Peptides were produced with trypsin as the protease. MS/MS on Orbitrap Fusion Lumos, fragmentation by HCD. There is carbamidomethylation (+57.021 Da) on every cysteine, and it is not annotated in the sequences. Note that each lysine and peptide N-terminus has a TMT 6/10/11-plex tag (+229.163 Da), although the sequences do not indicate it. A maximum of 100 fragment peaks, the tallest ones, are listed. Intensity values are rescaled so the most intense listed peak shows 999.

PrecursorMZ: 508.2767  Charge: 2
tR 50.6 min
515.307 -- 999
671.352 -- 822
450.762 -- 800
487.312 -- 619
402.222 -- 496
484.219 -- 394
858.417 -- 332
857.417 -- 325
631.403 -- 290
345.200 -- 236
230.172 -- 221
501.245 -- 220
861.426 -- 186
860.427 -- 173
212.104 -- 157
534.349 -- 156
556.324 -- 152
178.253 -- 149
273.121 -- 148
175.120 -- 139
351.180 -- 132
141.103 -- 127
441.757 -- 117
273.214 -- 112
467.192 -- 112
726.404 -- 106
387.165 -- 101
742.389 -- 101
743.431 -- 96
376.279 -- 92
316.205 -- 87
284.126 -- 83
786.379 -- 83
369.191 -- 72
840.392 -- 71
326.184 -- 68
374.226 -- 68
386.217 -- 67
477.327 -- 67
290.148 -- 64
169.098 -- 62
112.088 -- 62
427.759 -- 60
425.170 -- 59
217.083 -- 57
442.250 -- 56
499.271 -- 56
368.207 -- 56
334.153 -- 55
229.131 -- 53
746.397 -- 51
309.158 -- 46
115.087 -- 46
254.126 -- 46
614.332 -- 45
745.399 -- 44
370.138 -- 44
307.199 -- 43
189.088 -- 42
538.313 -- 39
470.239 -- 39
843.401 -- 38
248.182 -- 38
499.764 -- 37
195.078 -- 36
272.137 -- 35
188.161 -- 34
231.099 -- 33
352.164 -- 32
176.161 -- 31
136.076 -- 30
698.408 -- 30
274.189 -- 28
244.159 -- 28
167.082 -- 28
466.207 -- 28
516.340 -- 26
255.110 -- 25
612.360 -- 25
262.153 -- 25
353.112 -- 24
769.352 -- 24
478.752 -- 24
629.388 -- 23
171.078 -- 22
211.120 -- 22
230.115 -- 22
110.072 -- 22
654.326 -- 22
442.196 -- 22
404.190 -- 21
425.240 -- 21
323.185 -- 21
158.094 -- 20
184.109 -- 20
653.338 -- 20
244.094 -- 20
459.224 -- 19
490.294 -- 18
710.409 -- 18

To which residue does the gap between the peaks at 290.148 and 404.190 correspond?
The gap is 114.042, which matches asparagine (N), residue mass 114.043.

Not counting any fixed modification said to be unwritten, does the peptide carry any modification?
None to report.

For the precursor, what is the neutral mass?
Mass (neutral) 1014.539 Da, computed as (m/z − 1.00728) × 2.

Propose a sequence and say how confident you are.
DGIPNRD 99%

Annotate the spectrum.
112.088 = imm. R-NH3, 184.109 = internal PN-CO, 212.104 = internal PN, 230.172 = cleaved tag, 272.137 = y2-H2O, 273.121 = y2-NH3, 290.148 = y2, 345.200 = b1, 368.207 = internal PNR, 374.226 = a2, 387.165 = y3-NH3, 402.222 = b2, 404.190 = y3, 441.757 = b6^2+, 484.219 = y4-NH3, 487.312 = a3, 499.271 = parent-H2O^2+, 499.764 = parent-NH3^2+, 501.245 = y4, 515.307 = b3, 612.360 = b4, 614.332 = y5, 653.338 = y6-H2O, 654.326 = y6-NH3, 671.352 = y6, 698.408 = a5, 726.404 = b5

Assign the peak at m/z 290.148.
The ion observed at m/z 290.148 is y2. It represents the last 2 residues (RD), charge 1+.

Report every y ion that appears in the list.
y2, y3, y4, y5 and y6.